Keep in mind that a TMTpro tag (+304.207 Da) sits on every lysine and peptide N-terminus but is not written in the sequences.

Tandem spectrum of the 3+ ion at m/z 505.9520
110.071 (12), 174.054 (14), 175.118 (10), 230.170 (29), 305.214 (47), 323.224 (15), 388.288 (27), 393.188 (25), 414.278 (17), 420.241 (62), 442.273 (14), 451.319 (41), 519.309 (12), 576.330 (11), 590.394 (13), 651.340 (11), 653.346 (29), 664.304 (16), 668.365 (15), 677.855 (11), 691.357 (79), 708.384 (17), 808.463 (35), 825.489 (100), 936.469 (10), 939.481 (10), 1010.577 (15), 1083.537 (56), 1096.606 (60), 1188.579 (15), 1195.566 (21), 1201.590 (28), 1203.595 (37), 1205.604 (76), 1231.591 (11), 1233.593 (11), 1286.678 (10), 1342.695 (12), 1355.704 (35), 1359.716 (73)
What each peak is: 305.214 (intact tag), 420.241 (b1), 451.319 (y1), 519.309 (b2), 576.330 (b3), 590.394 (y2-NH3), 691.357 (b4), 808.463 (y3-NH3), 825.489 (y3), 1096.606 (y6)
Potential peptides:
* DVGDW(diox)RK	fairly high, 90%
Formula: C54[13C]14H108N14[15N]4O20; Precursor error: +0.2 ppm; Matched intensity: 40%; Cleavages seen: 5 of 6; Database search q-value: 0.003; Protein: Troponin I, fast skeletal muscle (Tnni2, P13412); Protein positions: 157-163; Taxon: Mus musculus; Residues the ladder does not order: W5-R6

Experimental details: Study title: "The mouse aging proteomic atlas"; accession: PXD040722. The sample analysed here came from Mus musculus. Recorded for this sample: strain: C57BL/6J; genotype: wild type; mixed in run: ages 6, 15, 24 and 30 months. The protease used was trypsin. Instrument = Orbitrap Fusion Lumos.